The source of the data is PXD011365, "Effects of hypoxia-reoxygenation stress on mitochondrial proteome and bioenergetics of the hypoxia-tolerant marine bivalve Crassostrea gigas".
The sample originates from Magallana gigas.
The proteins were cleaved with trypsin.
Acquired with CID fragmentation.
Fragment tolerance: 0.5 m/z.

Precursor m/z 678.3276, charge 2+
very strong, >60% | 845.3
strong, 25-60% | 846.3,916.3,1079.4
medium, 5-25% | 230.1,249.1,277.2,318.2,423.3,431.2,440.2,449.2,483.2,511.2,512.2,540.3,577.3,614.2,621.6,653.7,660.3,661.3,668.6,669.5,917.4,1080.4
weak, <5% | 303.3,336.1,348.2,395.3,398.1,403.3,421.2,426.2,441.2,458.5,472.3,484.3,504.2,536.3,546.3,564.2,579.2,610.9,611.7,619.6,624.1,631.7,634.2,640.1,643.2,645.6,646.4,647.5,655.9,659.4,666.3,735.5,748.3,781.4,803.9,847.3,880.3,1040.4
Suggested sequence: IYYAPTNDAAEK (high)
Modified residues: none; Chemical formula: C61H90N14O21; Calculated monoisotopic mass: 1354.6405 Da; Matched intensity: 59%; Bonds covered: 4 of 11; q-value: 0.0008; Measured neutral mass: 1354.641 Da
Peak labels:
y8 845.3
y10 1079.4
y8 M+1 846.3
y9 916.3
b3 440.2
b4 511.2
prec-H2O++ 669.5
b2 277.2
y10++ 540.3
a2 249.1
y8++ 423.3
y9 M+1 917.4
a4 483.2
b4 M+1 512.2
b3 M+1 441.2
y7 748.3